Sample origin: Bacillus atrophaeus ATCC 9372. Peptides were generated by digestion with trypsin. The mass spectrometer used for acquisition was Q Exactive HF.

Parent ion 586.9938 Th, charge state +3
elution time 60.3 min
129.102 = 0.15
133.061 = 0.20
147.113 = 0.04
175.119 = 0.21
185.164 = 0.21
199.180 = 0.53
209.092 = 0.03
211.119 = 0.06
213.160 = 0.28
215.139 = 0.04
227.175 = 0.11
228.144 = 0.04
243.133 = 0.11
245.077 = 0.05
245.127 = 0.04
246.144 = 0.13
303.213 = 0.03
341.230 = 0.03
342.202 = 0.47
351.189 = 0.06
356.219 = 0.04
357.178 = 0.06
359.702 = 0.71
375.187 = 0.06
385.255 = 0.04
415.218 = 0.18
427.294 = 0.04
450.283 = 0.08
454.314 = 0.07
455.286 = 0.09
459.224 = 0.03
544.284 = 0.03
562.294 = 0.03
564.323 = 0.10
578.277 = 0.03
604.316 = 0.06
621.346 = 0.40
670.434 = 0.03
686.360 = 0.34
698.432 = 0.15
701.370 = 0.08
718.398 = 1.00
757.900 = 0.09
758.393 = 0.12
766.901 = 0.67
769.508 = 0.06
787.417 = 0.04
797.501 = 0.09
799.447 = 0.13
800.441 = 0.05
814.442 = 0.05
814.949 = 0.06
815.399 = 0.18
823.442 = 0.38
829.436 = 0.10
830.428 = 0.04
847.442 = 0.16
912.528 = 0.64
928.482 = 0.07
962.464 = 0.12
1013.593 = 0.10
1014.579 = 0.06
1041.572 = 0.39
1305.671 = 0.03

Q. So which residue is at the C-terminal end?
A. Arginine [R].

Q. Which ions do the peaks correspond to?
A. 718.398 (y6), 359.702 (y6(2+)), 766.901 (y13(2+)), 912.528 (b8), 199.180 (a2), 621.346 (y5), 1041.572 (b9), 823.442 (y14(2+)), 175.119 (y1), 415.218 (y7-H2O(2+)), 847.442 (y7), 698.432 (b6), 758.393 (y13-NH3(2+)), 962.464 (y8), 227.175 (b2), 829.436 (y7-H2O), 564.323 (y4), 757.900 (y13-H2O(2+)), 797.501 (b7), 701.370 (y6-NH3), 450.283 (y3), 454.314 (b4), 604.316 (y5-NH3), 769.508 (a7), 814.949 (y14-H2O(2+) iso1), 351.189 (y6-NH3(2+)), 814.442 (y14-H2O(2+)), 245.077 (internal DE), 228.144 (internal AR), 245.127 (internal PF), 670.434 (a6), 341.230 (internal IAR), 303.213 (y2), 544.284 (internal PGNFK), 459.224 (internal PFVD)

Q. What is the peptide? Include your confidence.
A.
1) IIARPFVDEPGNFKR (very high, 99%)

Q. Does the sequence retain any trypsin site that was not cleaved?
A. The chain stayed uncut after K14, which makes 1.

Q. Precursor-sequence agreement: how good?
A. By calculation the m/z is 586.9932, which means an error of +1.1 ppm.

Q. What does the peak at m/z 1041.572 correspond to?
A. Peak at m/z 1041.572, assigned b9: the first 9 residues (IIARPFVDE), charge 1+.

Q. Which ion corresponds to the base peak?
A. The peak at m/z 718.398 is y6: the last 6 residues (PGNFKR), charge 1+.